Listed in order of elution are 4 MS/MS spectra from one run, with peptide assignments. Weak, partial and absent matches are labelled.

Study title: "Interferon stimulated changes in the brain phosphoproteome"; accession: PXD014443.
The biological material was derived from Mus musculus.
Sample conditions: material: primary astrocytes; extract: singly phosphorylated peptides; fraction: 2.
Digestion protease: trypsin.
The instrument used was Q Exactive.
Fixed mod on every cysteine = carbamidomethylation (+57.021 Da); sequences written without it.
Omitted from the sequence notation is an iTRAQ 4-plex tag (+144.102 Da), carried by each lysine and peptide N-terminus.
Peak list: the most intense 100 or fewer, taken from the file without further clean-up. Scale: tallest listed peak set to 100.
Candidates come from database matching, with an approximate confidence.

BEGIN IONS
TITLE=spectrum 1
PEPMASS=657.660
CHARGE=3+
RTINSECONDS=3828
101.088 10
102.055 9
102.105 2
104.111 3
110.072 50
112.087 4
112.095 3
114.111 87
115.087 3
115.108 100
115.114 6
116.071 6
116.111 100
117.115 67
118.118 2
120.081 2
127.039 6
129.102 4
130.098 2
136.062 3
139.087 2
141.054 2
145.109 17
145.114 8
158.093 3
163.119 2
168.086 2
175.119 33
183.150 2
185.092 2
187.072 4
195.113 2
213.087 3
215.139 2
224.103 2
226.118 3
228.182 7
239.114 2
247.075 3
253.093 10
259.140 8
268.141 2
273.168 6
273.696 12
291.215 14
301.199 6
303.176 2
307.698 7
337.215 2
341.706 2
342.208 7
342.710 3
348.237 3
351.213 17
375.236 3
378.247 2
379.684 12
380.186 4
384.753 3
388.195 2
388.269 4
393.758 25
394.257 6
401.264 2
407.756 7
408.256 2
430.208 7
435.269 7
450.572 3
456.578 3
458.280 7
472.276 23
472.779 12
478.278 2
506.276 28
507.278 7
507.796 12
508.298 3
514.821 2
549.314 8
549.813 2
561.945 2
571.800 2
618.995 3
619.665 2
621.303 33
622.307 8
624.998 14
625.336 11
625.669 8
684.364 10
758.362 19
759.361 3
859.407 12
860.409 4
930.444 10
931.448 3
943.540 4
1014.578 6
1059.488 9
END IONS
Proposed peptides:
* QKS[+79.9663]SLEATHDMVTR: more likely than not
* QKSS[+79.9663]LEATHDMVTR: less likely
The fragments leave the site open.
Ion assignments, taking the likeliest candidate: 175.119 [y1]; 375.236 [y3]; 506.276 [y4]; 621.303 [y5]; 758.362 [y6]; 379.684 [y6++]; 859.407 [y7]; 430.208 [y7++]; 930.444 [y8]; 1059.488 [y9]; 273.168 [b1]; 158.093 [y1-NH3]; 259.140 [y2-NH3]; 307.698 [b3-H3PO4++]; 351.213 [b4-H3PO4++]; 407.756 [b5-H3PO4++]; 943.540 [b6-H3PO4]; 472.276 [b6-H3PO4++]; 1014.578 [b7-H3PO4]; 507.796 [b7-H3PO4++]; 684.364 [a3]; 624.998 [parent-H3PO4+++]; 239.114 [int TH]; 247.075 [int DM]; 253.093 [int HD]; 102.055 [imm E]; 110.072 [imm H]; 112.087 [imm R-NH3]; 145.109 [cleaved tag]; 114.111 [tag reporter]; 115.108 [tag reporter]; 115.114 [tag reporter]; 116.111 [tag reporter]; 117.115 [tag reporter]; 118.118 [tag reporter isotope]; 380.186 [y6++ isotope]; 408.256 [b5-H3PO4++ isotope]; 472.779 [b6-H3PO4++ isotope]; 507.278 [y4 isotope]; 508.298 [b7-H3PO4++ isotope]; 622.307 [y5 isotope]; 625.336 [parent-H3PO4+++ isotope]; 625.669 [parent-H3PO4+++ 2nd isotope]; 759.361 [y6 isotope]; 860.409 [y7 isotope]; 931.448 [y8 isotope]

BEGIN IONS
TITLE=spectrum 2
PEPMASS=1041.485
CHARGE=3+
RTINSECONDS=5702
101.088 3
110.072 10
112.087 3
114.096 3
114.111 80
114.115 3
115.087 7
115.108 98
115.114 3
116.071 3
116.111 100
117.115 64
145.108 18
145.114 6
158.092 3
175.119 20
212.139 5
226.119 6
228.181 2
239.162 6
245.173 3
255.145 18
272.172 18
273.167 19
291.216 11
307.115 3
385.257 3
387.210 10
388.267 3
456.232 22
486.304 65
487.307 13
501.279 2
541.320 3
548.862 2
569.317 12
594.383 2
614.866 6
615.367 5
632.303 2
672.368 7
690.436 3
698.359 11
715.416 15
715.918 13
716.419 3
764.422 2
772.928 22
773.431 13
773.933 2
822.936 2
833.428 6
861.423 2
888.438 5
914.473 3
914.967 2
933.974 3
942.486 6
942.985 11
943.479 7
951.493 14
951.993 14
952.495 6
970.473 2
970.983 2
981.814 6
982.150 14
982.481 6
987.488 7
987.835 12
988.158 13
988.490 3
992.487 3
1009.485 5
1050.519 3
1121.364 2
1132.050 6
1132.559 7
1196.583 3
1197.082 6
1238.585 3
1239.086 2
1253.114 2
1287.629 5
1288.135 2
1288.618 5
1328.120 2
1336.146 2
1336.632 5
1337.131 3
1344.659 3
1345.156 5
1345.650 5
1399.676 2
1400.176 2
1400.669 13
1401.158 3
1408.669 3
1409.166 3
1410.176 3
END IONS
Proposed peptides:
* QNS[+79.9663]LEYM[+15.9949]DQNDDRLKSEADTLPR: almost certain
Ion assignments: 175.119 [y1]; 272.172 [y2]; 385.257 [y3]; 486.304 [y4]; 672.368 [y6]; 888.438 [y8]; 715.416 [y11++]; 772.928 [y12++]; 951.493 [y15++]; 273.167 [b1]; 387.210 [b2]; 158.092 [y1-NH3]; 255.145 [y2-NH3]; 764.422 [y12-NH3++]; 942.486 [y15-H2O++]; 942.985 [y15-NH3++]; 456.232 [b3-H3PO4]; 569.317 [b4-H3PO4]; 698.359 [b5-H3PO4]; 861.423 [b6-H3PO4]; 245.173 [a1]; 112.087 [imm R-NH3]; 145.108 [cleaved tag]; 114.111 [tag reporter]; 114.115 [tag reporter]; 115.108 [tag reporter]; 115.114 [tag reporter]; 116.111 [tag reporter]; 117.115 [tag reporter]; 487.307 [y4 isotope]; 715.918 [y11++ isotope]; 716.419 [y11++ 2nd isotope]; 773.431 [y12++ isotope]; 773.933 [y12++ 2nd isotope]; 943.479 [y15-NH3++ isotope]; 951.993 [y15++ isotope]; 952.495 [y15++ 2nd isotope]

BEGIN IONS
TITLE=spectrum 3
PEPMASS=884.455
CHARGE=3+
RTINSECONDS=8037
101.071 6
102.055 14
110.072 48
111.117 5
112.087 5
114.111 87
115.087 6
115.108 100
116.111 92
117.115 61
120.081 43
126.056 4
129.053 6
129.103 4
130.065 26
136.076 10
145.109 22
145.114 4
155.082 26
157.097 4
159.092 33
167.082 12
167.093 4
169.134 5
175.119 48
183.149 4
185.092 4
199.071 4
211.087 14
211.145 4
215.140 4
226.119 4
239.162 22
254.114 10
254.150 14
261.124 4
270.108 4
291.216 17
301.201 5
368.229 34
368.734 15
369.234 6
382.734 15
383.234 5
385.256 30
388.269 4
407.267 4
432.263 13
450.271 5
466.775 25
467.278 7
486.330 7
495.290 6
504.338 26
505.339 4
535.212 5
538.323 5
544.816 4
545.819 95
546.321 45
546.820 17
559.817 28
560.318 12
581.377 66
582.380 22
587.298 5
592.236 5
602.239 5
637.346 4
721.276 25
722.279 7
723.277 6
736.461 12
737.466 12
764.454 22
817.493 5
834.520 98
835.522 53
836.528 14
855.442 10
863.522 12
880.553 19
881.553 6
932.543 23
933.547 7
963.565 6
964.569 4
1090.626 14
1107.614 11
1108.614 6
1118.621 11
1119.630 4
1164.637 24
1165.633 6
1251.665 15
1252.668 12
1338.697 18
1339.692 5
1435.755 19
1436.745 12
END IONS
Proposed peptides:
* SKPYVS[+79.9663]WPSSGGSEPGVPVPLR: almost certain
Ion assignments: 175.119 [y1]; 385.256 [y3]; 581.377 [y5]; 737.466 [y7]; 834.520 [y8]; 963.565 [y9]; 1107.614 [y11]; 1164.637 [y12]; 1251.665 [y13]; 1338.697 [y14]; 1435.755 [y15]; 504.338 [b2]; 301.201 [b3++]; 764.454 [b4]; 382.734 [b4++]; 863.522 [b5]; 432.263 [b5++]; 368.229 [y3-NH3]; 817.493 [y8-NH3]; 486.330 [b2-H2O]; 932.543 [b6-H3PO4]; 466.775 [b6-H3PO4++]; 1118.621 [b7-H3PO4]; 559.817 [b7-H3PO4++]; 736.461 [a4]; 835.522 [a5]; 129.103 [int GV-CO]; 155.082 [int PG]; 157.097 [int GV]; 167.082 [int PS-H2O]; 183.149 [int PL-CO]; 185.092 [int PS]; 211.145 [int PL]; 254.150 [int PGV]; 261.124 [int PY]; 407.267 [int PVPL]; 450.271 [int PGVPV]; 102.055 [imm E]; 112.087 [imm R-NH3]; 136.076 [imm Y]; 159.092 [imm W]; 145.109 [cleaved tag]; 114.111 [tag reporter]; 115.108 [tag reporter]; 116.111 [tag reporter]; 117.115 [tag reporter]; 369.234 [y3-NH3 isotope]; 383.234 [b4++ isotope]; 467.278 [b6-H3PO4++ isotope]; 505.339 [b2 isotope]; 560.318 [b7-H3PO4++ isotope]; 582.380 [y5 isotope]; 836.528 [a5 isotope]; 933.547 [b6-H3PO4 isotope]; 964.569 [y9 isotope]; 1108.614 [y11 isotope]; 1119.630 [b7-H3PO4 isotope]; 1165.633 [y12 isotope]; 1252.668 [y13 isotope]; 1339.692 [y14 isotope]

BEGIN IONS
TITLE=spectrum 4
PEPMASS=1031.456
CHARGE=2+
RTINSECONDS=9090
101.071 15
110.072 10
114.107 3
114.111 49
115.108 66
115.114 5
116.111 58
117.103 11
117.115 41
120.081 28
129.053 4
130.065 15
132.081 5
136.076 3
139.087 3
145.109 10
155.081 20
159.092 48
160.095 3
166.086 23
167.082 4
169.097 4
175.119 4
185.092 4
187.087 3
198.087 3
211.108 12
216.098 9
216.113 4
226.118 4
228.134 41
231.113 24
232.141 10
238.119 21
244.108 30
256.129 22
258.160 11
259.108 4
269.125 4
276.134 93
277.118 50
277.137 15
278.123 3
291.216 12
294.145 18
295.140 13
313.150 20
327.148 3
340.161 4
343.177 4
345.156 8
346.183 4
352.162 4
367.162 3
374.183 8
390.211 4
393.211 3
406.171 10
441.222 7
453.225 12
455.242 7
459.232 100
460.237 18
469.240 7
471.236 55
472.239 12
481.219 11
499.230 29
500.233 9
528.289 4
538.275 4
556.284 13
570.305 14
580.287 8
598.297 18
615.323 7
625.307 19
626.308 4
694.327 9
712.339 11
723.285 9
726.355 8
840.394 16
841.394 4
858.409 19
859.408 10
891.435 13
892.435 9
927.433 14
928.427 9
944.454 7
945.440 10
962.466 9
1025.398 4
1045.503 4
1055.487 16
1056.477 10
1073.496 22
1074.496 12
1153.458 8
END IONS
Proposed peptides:
* STGS[+79.9663]PSSQSQPGTGWVQF: almost certain
Ion assignments: 166.086 [y1]; 294.145 [y2]; 393.211 [y3]; 891.435 [y8]; 232.141 [b1]; 390.211 [b3]; 276.134 [y2-H2O]; 277.118 [y2-NH3]; 459.232 [b4-H3PO4]; 556.284 [b5-H3PO4]; 723.285 [b6-H2O]; 858.409 [b8-H3PO4]; 945.440 [b9-H3PO4]; 1025.398 [b9-H2O]; 1073.496 [b10-H3PO4]; 1153.458 [b10-H2O]; 198.087 [int GTG-H2O]; 216.098 [int GTG]; 238.119 [int PGT-H2O]; 256.129 [int PGT]; 295.140 [int SQP-H2O]; 313.150 [int SQP]; 327.148 [int TGW-H2O]; 343.177 [int GWV]; 345.156 [int TGW]; 471.236 [int GWVQ]; 499.230 [int PGTGW]; 598.297 [int PGTGWV]; 101.071 [imm Q]; 120.081 [imm F]; 159.092 [imm W]; 145.109 [cleaved tag]; 114.107 [tag reporter]; 114.111 [tag reporter]; 115.108 [tag reporter]; 115.114 [tag reporter]; 116.111 [tag reporter]; 117.103 [tag reporter]; 117.115 [tag reporter]; 160.095 [imm W isotope]; 277.137 [y2-H2O isotope]; 278.123 [y2-NH3 isotope]; 460.237 [b4-H3PO4 isotope]; 472.239 [int GWVQ isotope]; 500.233 [int PGTGW isotope]; 859.408 [b8-H3PO4 isotope]; 892.435 [y8 isotope]; 1074.496 [b10-H3PO4 isotope]